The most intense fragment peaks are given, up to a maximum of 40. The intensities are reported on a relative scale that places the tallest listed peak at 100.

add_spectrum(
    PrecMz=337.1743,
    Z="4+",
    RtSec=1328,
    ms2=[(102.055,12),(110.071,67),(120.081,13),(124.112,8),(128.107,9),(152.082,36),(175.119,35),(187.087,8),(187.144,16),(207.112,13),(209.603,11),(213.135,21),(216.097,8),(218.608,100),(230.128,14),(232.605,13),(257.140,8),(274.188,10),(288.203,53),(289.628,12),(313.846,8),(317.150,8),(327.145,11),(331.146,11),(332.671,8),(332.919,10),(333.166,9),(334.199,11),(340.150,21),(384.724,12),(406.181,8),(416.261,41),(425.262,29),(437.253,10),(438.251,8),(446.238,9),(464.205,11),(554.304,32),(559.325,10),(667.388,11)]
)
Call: (ac)-HFHNTLEHLR
Posterior probability: 0.99
Calculated monoisotopic mass: 1344.6687 Da; Precursor error: -0.5 ppm; Bond coverage: 8 of 9; Protein's organism: Homo sapiens; Measured neutral mass: 1344.668 Da
Fragment assignments: [(102.055, "imm E"), (110.071, "imm H"), (120.081, "imm F"), (152.082, "a1+"), (175.119, "y1+"), (213.135, "y3++"), (216.097, "int NT"), (232.605, "b3++"), (288.203, "y2+"), (289.628, "b4++"), (327.145, "b2+"), (331.146, "b5-H2O++"), (332.671, "prec-H2O++++"), (332.919, "prec-NH3++++"), (333.166, "prec-NH3++++ isotope"), (334.199, "y5++"), (340.150, "b5++"), (384.724, "y6++"), (425.262, "y3+"), (464.205, "b3+"), (554.304, "y4+"), (667.388, "y5+")]

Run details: The sample was sourced from Homo sapiens. Proteins were proteolysed with trypsin. For these spectra the fragmentation method was HCD.